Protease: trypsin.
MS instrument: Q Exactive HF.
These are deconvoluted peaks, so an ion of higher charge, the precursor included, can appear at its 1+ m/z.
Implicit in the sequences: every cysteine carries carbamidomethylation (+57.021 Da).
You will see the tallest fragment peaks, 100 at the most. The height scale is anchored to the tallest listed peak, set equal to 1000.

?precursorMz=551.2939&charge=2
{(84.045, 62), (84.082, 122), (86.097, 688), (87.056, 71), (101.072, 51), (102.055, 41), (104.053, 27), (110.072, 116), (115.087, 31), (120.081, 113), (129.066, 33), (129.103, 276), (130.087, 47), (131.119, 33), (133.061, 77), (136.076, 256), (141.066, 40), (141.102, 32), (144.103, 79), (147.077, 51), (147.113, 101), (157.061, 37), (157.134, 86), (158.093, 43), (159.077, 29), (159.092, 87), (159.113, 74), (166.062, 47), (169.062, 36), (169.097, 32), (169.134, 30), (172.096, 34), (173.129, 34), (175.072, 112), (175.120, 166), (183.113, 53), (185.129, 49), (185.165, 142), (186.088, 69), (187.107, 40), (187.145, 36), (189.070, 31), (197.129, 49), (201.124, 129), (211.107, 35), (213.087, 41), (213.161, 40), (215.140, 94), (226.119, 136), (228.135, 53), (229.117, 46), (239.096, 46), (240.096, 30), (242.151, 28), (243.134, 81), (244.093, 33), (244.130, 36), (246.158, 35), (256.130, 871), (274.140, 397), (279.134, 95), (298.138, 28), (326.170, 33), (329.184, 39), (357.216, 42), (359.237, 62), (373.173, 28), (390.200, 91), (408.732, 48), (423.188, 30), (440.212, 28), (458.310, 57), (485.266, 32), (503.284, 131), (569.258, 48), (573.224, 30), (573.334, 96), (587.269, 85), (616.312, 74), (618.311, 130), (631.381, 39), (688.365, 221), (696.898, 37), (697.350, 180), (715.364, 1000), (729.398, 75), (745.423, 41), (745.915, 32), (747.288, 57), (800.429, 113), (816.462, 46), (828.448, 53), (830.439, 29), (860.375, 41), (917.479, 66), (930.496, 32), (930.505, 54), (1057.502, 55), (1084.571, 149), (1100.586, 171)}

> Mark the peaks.
* 147.113 = y1 +K
* 390.200 = y3 +NE
* 503.284 = y4 +L
* 618.311 = y5 +D
* 715.364 = y6 +P
* 828.448 = y7 +I
* 175.072 = b2 +SS
* 274.140 = b3 +V
* 129.103 = y1-H2O
* 130.087 = y1-NH3
* 373.173 = y3-NH3
* 697.350 = y6-H2O
* 157.061 = b2-H2O
* 256.130 = b3-H2O
* 147.077 = a2
* 159.113 = int SV-CO
* 169.097 = int SV-H2O
* 185.165 = int VI-CO
* 187.107 = int SV
* 201.124 = int DL-CO
* 213.087 = int PD
* 213.161 = int VI
* 228.135 = int LN
* 229.117 = int DL
* 244.093 = int NE
* 326.170 = int IPD
* 440.212 = int PDLN
* 569.258 = int PDLNE
* 84.045 = imm(E-H2O)
* 84.082 = imm(K-NH3)
* 86.097 = imm(L/I)
* 87.056 = imm(N)
* 102.055 = imm(E)

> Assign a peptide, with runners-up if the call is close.
  SSVIPDLNEK (near certain, 99%)

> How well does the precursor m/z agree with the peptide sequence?
From the calculated m/z, 551.2930, an error of +1.7 ppm follows.

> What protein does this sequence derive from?
Biotin carboxylase (SMACR_09567, A0A8S8ZG96), residues 1214 to 1223.

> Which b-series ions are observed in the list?
b2 and b3.

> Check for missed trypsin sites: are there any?
It has none.